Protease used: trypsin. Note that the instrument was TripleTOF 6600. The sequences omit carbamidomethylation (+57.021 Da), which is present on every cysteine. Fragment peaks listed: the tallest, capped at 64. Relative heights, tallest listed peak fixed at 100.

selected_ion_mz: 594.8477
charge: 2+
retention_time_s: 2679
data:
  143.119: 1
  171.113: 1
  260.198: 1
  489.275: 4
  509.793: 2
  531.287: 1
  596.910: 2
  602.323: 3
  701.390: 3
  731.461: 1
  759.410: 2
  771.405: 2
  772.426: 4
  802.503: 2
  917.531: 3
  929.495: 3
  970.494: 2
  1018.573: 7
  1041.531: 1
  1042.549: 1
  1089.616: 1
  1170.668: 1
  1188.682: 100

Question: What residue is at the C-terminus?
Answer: K (lysine).

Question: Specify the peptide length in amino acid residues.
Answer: The peptide is 11 residues long.

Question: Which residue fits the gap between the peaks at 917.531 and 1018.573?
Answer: The observed gap, 101.042, agrees with the residue mass of threonine (T), 101.048.

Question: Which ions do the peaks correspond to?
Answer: 143.119 is a2, 171.113 is b2, 260.198 is y2, 509.793 is y9++, 731.461 is y6, 802.503 is y7, 917.531 is y8, 929.495 is b9, 1018.573 is y9, 1089.616 is y10, 1188.682 is p

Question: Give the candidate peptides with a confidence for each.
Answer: {"VATDATKLEIK": 0.99}

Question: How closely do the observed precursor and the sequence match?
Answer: m/z calculated: 594.8454. Resulting error: +3.9 ppm.

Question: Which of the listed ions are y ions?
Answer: y2, y6, y7, y8, y9 and y10.

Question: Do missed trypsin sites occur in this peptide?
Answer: No cut occurred after K7, so the count is 1.

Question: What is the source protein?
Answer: Large ribosomal subunit protein uL23 (rplW, Q3K5Z0), residues 33 to 43.